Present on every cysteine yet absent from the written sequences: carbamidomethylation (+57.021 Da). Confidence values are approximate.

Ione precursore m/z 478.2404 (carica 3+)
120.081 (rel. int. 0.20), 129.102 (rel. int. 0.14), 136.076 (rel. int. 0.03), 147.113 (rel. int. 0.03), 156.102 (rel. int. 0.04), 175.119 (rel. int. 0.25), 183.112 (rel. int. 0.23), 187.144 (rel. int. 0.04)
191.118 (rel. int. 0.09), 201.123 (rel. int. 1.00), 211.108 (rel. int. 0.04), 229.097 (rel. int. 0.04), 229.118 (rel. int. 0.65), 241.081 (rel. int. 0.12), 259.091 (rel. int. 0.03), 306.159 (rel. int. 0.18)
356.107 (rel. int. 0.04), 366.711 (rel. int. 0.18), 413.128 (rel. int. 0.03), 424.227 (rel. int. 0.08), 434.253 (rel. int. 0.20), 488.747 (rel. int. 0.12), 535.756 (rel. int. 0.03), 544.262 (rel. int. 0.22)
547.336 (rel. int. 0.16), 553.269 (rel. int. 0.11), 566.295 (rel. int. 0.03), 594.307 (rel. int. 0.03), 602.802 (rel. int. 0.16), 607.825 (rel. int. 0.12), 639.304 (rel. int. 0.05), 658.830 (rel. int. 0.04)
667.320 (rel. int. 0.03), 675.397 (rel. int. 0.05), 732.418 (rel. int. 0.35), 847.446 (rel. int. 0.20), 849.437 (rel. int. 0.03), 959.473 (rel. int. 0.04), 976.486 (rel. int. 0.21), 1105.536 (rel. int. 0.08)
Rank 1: VEVEEDGQLKSVT (confidence 90%)
Modified residues: none | Elemental formula: C60H101N15O25 | Calculated monoisotopic mass: 1431.7093 Da | Observed mass: 1431.699 Da
Assigned peaks: 201.123 -> a2, 229.118 -> b2, 732.418 -> y7, 544.262 -> y10-H2O²⁺, 976.486 -> y9, 434.253 -> y4, 847.446 -> y8, 306.159 -> y3, 366.711 -> y7²⁺, 602.802 -> y11²⁺, 547.336 -> y5, 241.081 -> int(EE-H2O), 488.747 -> y9²⁺, 553.269 -> y10²⁺, 1105.536 -> y10, 424.227 -> y8²⁺, 675.397 -> y6, 211.108 -> b2-H2O, 959.473 -> y9-NH3, 259.091 -> int(EE), 667.320 -> y12²⁺

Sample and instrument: Species of origin: Homo sapiens. Which fragmentation method? HCD.